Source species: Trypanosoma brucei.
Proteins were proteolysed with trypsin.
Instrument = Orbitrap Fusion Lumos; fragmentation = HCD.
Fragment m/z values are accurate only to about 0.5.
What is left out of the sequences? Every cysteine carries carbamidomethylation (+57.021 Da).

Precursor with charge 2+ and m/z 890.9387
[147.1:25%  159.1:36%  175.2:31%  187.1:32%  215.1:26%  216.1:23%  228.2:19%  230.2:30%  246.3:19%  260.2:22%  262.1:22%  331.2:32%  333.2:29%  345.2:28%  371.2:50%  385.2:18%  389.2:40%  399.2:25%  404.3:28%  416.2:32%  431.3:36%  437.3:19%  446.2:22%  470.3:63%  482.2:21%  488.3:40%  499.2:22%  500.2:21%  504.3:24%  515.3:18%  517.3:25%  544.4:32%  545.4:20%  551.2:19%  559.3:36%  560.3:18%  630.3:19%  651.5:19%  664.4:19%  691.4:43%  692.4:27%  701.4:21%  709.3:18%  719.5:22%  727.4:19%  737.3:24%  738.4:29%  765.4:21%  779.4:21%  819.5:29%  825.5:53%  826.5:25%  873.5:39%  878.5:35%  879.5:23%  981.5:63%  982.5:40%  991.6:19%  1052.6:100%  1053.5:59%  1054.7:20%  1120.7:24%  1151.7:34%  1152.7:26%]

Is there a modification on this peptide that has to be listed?
The answer is no.

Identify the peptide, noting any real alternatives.
ITNDDAVAGVSSFDELK
Certainty: very high, 99%
Lower-ranked matches: n/a

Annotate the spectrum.
147.1 y1
187.1 a2
215.1 b2
260.2 y2
389.2 y3
504.3 y4
559.3 b5
630.3 b6
651.5 y5
701.4 a7
738.4 y6
825.5 y7
826.5 y7 isotope
981.5 y9
982.5 y9 isotope
1052.6 y10
1053.5 y10 isotope
1151.7 y11
1152.7 y11 isotope

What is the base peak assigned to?
Peak at m/z 1052.6, assigned y10: the last 10 residues (AGVSSFDELK), charge 1+.